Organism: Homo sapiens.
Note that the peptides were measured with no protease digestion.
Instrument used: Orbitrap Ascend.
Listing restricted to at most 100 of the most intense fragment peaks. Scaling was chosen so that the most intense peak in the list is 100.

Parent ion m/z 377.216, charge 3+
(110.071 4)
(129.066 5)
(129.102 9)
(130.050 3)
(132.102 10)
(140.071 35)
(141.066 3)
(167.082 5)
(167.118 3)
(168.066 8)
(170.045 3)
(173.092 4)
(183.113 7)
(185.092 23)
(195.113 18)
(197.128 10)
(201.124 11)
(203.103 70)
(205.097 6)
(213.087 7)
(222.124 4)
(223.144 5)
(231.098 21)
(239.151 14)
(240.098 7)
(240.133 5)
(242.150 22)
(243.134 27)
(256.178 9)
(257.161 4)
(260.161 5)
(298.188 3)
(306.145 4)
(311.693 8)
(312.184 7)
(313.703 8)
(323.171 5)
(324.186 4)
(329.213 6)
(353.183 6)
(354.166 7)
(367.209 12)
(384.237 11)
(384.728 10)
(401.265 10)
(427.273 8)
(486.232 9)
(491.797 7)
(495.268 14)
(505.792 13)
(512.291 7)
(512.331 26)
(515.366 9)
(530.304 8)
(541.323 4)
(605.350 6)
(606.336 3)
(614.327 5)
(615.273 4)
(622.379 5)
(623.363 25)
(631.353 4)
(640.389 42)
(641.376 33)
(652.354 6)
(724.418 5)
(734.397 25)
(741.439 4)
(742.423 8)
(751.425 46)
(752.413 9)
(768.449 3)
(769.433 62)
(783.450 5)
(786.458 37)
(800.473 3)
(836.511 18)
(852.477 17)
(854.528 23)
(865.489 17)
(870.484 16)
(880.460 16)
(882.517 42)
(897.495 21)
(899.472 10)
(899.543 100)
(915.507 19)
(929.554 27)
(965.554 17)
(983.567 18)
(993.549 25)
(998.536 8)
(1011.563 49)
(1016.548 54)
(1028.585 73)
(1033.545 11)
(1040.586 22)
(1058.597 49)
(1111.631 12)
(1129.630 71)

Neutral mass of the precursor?
1128.626 Da. Working: subtract the proton mass 1.00728 from the m/z, then multiply by 3.

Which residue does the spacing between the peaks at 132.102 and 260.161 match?
A gap of 128.059 fits glutamine (Q), residue mass 128.059.

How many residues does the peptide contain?
9 residues.

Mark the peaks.
y1 +L: 132.102
y2 +Q: 260.161
y6: 800.473
y7 +V: 899.543
y8 +E: 1028.585
b2 +TE: 231.098
b5 +VRQ: 614.327
b6 +K: 742.423
b7 +Q: 870.484
b8 +Q: 998.536
y2-H2O: 242.150
y2-NH3: 243.134
y6-NH3: 783.450
y7-NH3: 882.517
y8-NH3: 1011.563
y8-H2O 2+: 505.792
b2-H2O: 213.087
b7-H2O: 852.477
a2: 203.103
p: 1129.630
internal VRQ: 384.237
internal VRQK: 512.331
internal RQKQ: 541.323

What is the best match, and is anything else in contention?
* TEVRQKQQL - 99%